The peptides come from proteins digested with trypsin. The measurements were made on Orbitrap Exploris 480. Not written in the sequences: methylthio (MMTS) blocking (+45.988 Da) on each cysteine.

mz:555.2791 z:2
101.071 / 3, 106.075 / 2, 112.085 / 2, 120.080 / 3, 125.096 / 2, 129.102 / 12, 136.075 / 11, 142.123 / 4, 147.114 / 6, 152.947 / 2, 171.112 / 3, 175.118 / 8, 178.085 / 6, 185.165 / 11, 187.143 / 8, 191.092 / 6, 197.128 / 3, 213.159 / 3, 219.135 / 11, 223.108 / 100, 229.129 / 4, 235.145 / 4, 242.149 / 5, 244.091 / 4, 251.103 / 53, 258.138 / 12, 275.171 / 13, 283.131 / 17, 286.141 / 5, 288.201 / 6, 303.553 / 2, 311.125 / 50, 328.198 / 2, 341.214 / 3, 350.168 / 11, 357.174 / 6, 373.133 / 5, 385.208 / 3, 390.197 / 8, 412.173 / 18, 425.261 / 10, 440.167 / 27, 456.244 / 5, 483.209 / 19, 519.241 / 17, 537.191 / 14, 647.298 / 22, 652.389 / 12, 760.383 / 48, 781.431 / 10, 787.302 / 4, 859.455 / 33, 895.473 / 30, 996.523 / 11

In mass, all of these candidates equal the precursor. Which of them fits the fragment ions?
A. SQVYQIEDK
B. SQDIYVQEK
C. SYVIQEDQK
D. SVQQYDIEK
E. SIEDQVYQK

SYVIQEDQK, listed as C. Matched b and y ions per candidate: 1 for A, 1 for B, 9 for C, 1 for D and 2 for E.

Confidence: 99%
Identified fragments:
immonium Q	101.071
y1-H2O	129.102
immonium Y	136.075
y1	147.114
int VI-CO	185.165
int VI	213.159
a2	223.108
int IQ	242.149
int DQ	244.091
b2	251.103
y2	275.171
b3	350.168
int QED	373.133
y3	390.197
y4	519.241
y5	647.298
y6	760.383
y7	859.455